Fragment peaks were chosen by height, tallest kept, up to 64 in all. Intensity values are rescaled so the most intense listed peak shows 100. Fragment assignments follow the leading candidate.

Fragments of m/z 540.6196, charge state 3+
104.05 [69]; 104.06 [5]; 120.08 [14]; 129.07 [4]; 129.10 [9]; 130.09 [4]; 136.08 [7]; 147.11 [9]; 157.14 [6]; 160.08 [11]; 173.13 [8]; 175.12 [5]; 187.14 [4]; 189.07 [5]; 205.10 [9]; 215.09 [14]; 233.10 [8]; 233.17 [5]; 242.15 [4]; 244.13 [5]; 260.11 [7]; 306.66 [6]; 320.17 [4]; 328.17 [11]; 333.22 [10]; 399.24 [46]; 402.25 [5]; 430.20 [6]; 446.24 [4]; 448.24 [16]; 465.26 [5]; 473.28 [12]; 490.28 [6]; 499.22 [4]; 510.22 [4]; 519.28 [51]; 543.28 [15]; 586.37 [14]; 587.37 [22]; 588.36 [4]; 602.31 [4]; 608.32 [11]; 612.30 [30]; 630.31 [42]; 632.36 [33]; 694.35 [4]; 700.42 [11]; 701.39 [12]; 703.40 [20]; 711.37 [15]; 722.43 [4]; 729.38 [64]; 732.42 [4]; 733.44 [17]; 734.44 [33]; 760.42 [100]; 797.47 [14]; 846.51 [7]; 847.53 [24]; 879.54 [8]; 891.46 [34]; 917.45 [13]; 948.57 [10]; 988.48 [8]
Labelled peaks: imm M (104.05), GA internal (129.07), y1-H2O (129.10), y1-NH3 (130.09), y1 (147.11), MG internal (189.07), GAL internal (242.15), b2 (244.13), MGA internal (260.11), b6-H2O++ (306.66), y3 (333.22), b4 (430.20), y4 (448.24), y5 (519.28), b5 (543.28), b6-H2O (612.30), b6 (630.31), y6 (632.36), y7 (703.40), b7-H2O (711.37), b7 (729.38), y8 (760.42), y9 (891.46), b9 (917.45), b10 (988.48)
Best candidate: KDDALSVMGALADSVK
Confidence: 99%
Elemental formula: C68H118N18O25S
Monoisotopic mass: 1618.8236 Da
Matched intensity: 59%
Source protein: Chemotaxis protein CheW (C3Y92_08825, A0A4V0YQS5)
Position in protein: 88-103
Likely also present: MTLFIALNR/2 at m/z 539.81, with y1 (175.12), b2 (233.10), y3 (402.25), y4 (473.28), y5 (586.37), y6 (733.44)

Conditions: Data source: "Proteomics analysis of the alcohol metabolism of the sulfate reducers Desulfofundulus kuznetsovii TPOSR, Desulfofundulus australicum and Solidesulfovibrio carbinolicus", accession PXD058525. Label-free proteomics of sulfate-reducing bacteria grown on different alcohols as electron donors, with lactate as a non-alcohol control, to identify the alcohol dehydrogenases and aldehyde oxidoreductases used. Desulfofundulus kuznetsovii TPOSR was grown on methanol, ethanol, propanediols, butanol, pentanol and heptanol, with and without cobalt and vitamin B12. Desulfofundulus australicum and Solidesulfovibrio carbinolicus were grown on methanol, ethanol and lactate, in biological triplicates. The proteins underwent trypsin digestion. Spectra were recorded on Orbitrap Exploris 480 using HCD fragmentation.